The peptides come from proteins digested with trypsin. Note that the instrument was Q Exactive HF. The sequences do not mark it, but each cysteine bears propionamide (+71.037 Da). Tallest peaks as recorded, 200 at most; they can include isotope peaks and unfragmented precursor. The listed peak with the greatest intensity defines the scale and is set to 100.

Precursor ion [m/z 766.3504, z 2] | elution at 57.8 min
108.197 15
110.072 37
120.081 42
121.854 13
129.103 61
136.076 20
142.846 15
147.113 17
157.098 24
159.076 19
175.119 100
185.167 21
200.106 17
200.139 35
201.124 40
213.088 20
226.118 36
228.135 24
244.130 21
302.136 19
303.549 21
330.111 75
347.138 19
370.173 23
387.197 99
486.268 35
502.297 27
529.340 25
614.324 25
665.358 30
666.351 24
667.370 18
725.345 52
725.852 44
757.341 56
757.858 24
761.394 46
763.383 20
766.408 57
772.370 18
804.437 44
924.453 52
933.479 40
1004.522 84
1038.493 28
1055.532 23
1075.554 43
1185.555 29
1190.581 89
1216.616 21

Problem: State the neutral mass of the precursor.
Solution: Subtract 1.00728 from the m/z and multiply the result by 2: 1530.686 Da.

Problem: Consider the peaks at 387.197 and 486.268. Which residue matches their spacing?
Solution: Taking the difference yields 99.071, in agreement with valine (V), residue mass 99.068.

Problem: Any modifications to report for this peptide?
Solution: Affirmative: oxidation on M3.

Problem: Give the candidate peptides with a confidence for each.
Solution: QAM(ox)FNYFQVPDR
Match confidence: 0.99

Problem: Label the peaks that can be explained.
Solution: [(175.119, "y1"), (387.197, "y3"), (330.111, "b3-17"), (757.341, "precursor-18(2+)"), (924.453, "y7"), (761.394, "y6"), (120.081, "Imm-F"), (486.268, "y4"), (1185.555, "y9"), (1038.493, "y8"), (614.324, "y5"), (370.173, "y3-17"), (136.076, "Imm-Y"), (347.138, "b3"), (200.106, "b2")]
Likely interfering peptide: GVSVDAAECTALGLR, 2+, precursor 766.89. Ions: b2 157.098, b3 244.130, y7 804.437, y8 933.479, y9 1004.522, y10 1075.554, y11 1190.581